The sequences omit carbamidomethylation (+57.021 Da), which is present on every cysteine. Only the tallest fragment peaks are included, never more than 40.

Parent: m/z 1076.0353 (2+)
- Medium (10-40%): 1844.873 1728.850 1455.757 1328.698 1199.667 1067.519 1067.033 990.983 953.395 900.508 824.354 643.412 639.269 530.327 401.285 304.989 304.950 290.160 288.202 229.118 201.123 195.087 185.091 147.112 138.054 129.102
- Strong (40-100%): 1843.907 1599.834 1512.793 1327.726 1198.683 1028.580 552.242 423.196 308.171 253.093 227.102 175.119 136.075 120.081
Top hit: LGHDESGQEGLQQELELLR (99%)
Modified residues: none
Chemical formula: C90H147N27O34
Monoisotopic mass: 2150.0604 Da
Intensity explained: 73%
Bonds covered: 15 of 18
Source protein: Golgb1 protein (Golgb1, B2RWW2)
Residues: 961-979
Organism: Mus musculus
Order taken from the database: L1-G2, G10-L11, Q13-E14
Annotated peaks:
175.119 → y1
195.087 → int GH
253.093 → int HD
288.202 → y2
290.160 → b3-18
308.171 → b3
401.285 → y3
423.196 → b4
530.327 → y4
552.242 → b5
639.269 → b6
643.412 → y5
824.354 → b8
900.508 → y7
953.395 → b9
990.983 → y17^2+
1028.580 → y8
1067.033 → precursor-18^2+
1067.519 → precursor-17^2+
1198.683 → y10
1327.726 → y11
1455.757 → y12
1512.793 → y13
1599.834 → y14
1728.850 → y15
1843.907 → y16

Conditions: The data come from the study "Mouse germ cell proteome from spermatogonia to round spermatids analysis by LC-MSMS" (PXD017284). Species sampled: Mus musculus. Conditions of this sample: material: male germ cells; fraction: fraction 1. The proteins had been digested by trypsin. Spectra were acquired by HCD fragmentation; the instrument was Q Exactive HF.